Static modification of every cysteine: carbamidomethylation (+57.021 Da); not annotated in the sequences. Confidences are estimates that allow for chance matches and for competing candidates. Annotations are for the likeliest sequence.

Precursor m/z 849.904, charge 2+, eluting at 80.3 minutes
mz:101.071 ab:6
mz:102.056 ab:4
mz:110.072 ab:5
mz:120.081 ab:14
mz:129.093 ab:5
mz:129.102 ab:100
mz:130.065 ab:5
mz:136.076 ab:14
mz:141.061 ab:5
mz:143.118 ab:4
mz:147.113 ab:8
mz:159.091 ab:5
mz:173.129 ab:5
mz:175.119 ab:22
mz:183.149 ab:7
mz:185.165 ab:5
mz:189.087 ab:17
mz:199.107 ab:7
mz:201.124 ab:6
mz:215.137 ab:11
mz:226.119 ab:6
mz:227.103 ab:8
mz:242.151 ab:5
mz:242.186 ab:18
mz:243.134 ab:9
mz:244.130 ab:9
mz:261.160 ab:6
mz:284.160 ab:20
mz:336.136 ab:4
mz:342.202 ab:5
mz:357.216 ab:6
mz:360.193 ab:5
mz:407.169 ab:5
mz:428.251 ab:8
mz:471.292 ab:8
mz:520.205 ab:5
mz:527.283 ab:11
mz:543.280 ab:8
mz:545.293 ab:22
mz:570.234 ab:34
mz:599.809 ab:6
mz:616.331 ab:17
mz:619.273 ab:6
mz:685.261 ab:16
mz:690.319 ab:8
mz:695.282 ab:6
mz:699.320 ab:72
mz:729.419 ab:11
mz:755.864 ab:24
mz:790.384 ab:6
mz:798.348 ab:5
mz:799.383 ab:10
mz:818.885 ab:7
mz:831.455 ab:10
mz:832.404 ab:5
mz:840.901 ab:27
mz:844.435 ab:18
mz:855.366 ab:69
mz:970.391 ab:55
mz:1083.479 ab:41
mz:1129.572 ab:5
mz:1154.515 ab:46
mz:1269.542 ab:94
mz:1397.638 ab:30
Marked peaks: no ion series assigned
Proposed peptide: no confident match
Observed mass: 1697.793 Da

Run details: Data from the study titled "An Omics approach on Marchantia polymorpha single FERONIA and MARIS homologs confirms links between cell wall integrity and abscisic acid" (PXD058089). Sample species: Marchantia polymorpha. Sample conditions: run type: fraction series; material: thallus with rhizoids; pooled conditions: Tak-1, Tak-2, Mpfer-1, Mpmri-1; extract: strong cation exchange fractionation; fraction: SCX fraction 7. The protease used was trypsin. Instrument: Q Exactive Plus; fragmentation: HCD.